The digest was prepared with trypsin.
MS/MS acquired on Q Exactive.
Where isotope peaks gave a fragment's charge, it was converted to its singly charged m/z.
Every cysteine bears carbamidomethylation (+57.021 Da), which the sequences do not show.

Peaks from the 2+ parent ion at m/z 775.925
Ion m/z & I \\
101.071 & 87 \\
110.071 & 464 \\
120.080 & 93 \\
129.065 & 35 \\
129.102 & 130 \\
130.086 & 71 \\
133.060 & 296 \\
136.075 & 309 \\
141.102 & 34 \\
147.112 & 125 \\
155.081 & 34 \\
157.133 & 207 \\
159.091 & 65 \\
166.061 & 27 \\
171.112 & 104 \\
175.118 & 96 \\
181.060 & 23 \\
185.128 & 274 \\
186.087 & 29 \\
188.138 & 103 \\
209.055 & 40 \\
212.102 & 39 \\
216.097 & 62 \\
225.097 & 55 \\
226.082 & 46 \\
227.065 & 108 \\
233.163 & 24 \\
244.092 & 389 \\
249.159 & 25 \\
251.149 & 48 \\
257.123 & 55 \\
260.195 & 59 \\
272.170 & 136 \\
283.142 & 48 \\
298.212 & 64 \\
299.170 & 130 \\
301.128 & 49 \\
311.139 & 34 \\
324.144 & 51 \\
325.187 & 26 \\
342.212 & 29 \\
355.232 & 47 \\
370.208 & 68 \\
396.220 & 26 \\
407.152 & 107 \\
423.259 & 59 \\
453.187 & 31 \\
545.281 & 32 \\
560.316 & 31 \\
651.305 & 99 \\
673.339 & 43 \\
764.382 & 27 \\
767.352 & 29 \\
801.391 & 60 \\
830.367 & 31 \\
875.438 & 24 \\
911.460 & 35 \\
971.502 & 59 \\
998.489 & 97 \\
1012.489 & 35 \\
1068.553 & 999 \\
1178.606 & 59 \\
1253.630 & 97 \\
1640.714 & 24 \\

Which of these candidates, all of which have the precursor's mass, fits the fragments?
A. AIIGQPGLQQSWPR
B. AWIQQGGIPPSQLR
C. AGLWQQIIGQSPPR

Candidate A. Tally of matched b and y ions: 11 for A, 1 for B and 3 for C.

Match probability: 0.99
What each peak is: 101.071: Q immonium | 157.133: a2 | 159.091: W immonium | 175.118: y1 | 185.128: b2 | 272.170: y2 | 298.212: b3 | 299.170: int(IGQ) | 355.232: b4 | 370.208: int(LQQ) | 396.220: int(IGQP) | 545.281: y4 | 673.339: y5 | 801.391: y6 | 971.502: y8 | 1068.553: y9 | 1178.606: y10-H2O | 1253.630: y11